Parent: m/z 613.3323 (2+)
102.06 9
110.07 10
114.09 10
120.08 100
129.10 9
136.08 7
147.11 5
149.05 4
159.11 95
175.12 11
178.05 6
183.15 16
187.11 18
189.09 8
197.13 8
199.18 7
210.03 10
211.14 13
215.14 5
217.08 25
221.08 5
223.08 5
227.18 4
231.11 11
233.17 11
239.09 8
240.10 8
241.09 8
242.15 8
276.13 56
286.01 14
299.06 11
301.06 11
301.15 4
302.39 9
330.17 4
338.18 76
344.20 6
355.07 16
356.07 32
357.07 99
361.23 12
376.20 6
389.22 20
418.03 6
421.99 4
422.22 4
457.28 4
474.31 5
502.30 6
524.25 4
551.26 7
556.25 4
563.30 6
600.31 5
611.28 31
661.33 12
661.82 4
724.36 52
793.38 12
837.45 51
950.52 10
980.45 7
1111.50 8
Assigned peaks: 120.08 F immonium; 136.08 Y immonium; 175.12 y1; 199.18 int. LL-CO; 227.18 int. LL; 276.13 b3; 338.18 y2; 361.23 a4; 389.22 b4; 474.31 a5; 502.30 b5; 524.25 y4; 611.28 y5; 724.36 y6; 837.45 y7; 950.52 y8
Peptide call: GAFLLLSADYR
Confidence: 99%
Chemical formula: C57H88N14O16
Precursor mass error: -0.2 ppm
Cleavages seen: 7 of 10
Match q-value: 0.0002
Observed mass: 1224.650 Da

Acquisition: Peptides were produced with trypsin as the protease. Measurements were performed with Orbitrap Fusion as the instrument. Charge deconvolution was applied to those fragments whose charge was readable.